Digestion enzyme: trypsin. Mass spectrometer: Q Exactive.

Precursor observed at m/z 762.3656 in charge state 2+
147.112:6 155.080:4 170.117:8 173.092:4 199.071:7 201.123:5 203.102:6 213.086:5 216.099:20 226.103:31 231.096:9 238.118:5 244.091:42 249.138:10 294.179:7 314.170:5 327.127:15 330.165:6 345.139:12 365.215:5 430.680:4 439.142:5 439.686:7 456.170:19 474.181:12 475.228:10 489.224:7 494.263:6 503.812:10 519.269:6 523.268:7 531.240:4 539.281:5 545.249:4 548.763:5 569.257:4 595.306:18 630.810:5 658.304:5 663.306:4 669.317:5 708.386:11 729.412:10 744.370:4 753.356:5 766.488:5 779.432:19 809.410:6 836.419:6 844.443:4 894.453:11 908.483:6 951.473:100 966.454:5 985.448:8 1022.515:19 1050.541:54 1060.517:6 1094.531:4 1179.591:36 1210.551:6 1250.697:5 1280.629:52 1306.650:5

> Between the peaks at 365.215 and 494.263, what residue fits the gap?
The gap amounts to 129.048; the matching residue is glutamate (E) at residue mass 129.043.

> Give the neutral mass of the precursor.
1522.717 Da, from (m/z − 1.00728) × 2.

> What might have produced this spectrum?
NETEVGDALTEAFK
How sure: 99%

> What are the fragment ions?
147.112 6 y1
155.080 4 ?
170.117 8 ?
173.092 4 ?
199.071 7 ?
201.123 5 ?
203.102 6 ET-CO internal
213.086 5 ET-H2O internal
216.099 20 a2
226.103 31 ?
231.096 9 ET internal
238.118 5 ?
244.091 42 b2
249.138 10 ?
294.179 7 y2
314.170 5 ?
327.127 15 b3-H2O
330.165 6 TEV internal
345.139 12 b3
365.215 5 y3
430.680 4 ?
439.142 5 ?
439.686 7 ?
456.170 19 b4-H2O
474.181 12 b4
475.228 10 ?
489.224 7 ?
494.263 6 y4
503.812 10 ?
519.269 6 ?
523.268 7 ?
531.240 4 ?
539.281 5 ?
545.249 4 ?
548.763 5 ?
569.257 4 ?
595.306 18 y5
630.810 5 ?
658.304 5 ?
663.306 4 ?
669.317 5 ?
708.386 11 y6
729.412 10 ?
744.370 4 ?
753.356 5 precursor-H2O++
766.488 5 ?
779.432 19 y7
809.410 6 ?
836.419 6 ?
844.443 4 ?
894.453 11 y8
908.483 6 ?
951.473 100 y9
966.454 5 ?
985.448 8 ?
1022.515 19 ?
1050.541 54 y10
1060.517 6 ?
1094.531 4 ?
1179.591 36 y11
1210.551 6 ?
1250.697 5 ?
1280.629 52 y12
1306.650 5 ?

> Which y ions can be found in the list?
y1, y2, y3, y4, y5, y6, y7, y8, y9, y10, y11 and y12.

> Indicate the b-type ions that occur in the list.
b2, b3 and b4.

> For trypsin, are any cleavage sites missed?
Missed sites: 0.

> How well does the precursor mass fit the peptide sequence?
Theoretical m/z 762.3648; mass error +1.0 ppm.